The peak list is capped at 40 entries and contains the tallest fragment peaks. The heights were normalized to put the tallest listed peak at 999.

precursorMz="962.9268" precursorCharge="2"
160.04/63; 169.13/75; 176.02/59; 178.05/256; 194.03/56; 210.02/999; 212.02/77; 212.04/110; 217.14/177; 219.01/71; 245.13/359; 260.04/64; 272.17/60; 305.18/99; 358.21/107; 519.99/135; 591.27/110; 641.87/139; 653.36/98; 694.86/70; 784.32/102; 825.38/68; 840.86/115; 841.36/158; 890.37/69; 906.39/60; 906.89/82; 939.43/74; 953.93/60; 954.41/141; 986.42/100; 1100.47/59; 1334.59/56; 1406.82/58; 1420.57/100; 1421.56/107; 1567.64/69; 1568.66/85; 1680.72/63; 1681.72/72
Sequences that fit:
  IMLFTNEDNPHGNDSAK, carrying a sodium ion in place of a proton (+21.982 Da) at an undetermined site | high, 90%
From protein: X-ray repair cross-complementing protein 6 (XRCC6, P12956) | Position in protein: 166-182 | Species: Homo sapiens | Observed mass: 1923.839 Da
Fragment assignments:
  217.14 a2
  245.13 b2
  305.18 y3
  358.21 b3
  591.27 y6
  784.32 y14++
  825.38 y8
  840.86 y15++
  841.36 y15++ isotope
  906.39 y16++
  906.89 y16++ isotope
  939.43 y9
  953.93 p-H2O++
  954.41 p-NH3++
  986.42 b8
  1100.47 b9
  1334.59 b11
  1420.57 y13
  1567.64 y14
  1680.72 y15
  1681.72 y15 isotope

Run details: The study covers Homo sapiens and Mus musculus. Digested with trypsin. The data come from Q Exactive.